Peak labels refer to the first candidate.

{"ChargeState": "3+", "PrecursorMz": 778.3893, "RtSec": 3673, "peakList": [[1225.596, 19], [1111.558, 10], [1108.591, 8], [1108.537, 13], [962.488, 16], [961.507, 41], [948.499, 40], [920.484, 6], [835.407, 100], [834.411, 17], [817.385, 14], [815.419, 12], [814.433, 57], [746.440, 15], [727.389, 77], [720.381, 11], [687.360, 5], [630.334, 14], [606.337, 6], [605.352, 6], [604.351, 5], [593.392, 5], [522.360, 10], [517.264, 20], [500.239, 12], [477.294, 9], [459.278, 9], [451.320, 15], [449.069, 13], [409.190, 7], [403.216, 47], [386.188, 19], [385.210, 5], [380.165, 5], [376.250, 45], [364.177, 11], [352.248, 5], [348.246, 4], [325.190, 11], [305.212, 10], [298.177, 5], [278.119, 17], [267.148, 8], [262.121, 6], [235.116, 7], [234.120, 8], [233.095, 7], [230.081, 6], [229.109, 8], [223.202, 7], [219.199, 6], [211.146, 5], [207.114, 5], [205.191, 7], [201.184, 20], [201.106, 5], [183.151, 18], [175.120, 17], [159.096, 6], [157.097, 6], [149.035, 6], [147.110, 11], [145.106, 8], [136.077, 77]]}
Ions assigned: 835.407 -> b5; 136.077 -> Imm-Y; 727.389 -> y6; 814.433 -> y7; 403.216 -> y3; 376.250 -> b1; 961.507 -> y8; 948.499 -> b6; 517.264 -> y4; 386.188 -> y3-NH3; 1225.596 -> b8; 183.151 -> internal PL-CO; 175.120 -> y1; 817.385 -> b5-H2O; 630.334 -> y5; 720.381 -> b4; 1111.558 -> b7; 305.212 -> cleaved tag; 459.278 -> b2-H2O; 477.294 -> b2; 409.190 -> internal NFF; 606.337 -> b3; 262.121 -> internal NF; 211.146 -> internal PL; 298.177 -> internal SPL
Matches:
1) (itraq8)-ATENDIYNFFSPLNPMR (confidence 99%)
PTMs: an iTRAQ 8-plex tag on the N-terminus
Theoretical neutral mass: 2332.1465 Da
Error: -0.2 ppm
Matched intensity: 66%
Bond coverage: 15 of 16
Species: Homo sapiens
Observed mass: 2332.146 Da

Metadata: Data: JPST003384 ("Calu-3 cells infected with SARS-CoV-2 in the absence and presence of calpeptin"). The sample originates from Homo sapiens. Conditions of this sample: strain: Calu-3; material: cells. Enzyme used for proteolysis: trypsin. MS instrument: TripleTOF 5600.